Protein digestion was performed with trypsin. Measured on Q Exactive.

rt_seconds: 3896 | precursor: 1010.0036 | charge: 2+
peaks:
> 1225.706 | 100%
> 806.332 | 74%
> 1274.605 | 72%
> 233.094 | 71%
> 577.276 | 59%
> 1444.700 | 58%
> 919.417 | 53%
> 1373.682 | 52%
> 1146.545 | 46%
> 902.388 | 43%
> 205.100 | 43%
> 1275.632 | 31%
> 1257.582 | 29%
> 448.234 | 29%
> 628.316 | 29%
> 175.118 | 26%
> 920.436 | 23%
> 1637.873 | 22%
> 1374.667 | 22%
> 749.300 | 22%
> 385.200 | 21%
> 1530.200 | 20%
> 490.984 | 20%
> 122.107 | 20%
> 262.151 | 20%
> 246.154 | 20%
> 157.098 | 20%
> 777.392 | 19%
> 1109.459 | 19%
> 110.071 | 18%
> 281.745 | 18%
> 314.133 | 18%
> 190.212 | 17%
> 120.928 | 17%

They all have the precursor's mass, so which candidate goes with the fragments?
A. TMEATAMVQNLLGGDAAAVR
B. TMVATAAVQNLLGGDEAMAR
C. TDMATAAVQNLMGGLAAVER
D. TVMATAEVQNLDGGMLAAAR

The peptide is TMVATAAVQNLLGGDEAMAR (B). Count the b and y ions that match: 2 for A, 11 for B, 1 for C and 3 for D.

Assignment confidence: near certain
Fragment ions: y1 = 175.12 | y2 = 246.15 | y4 = 448.23 | y5 = 577.28 | y8 = 806.33 | y9 = 919.42 | y11 = 1146.55 | y12 = 1274.61 | y13 = 1373.68 | y14 = 1444.70 | b2 = 233.09 | y9-NH3 = 902.39 | y12-NH3 = 1257.58 | b7-H2O = 628.32 | a2 = 205.10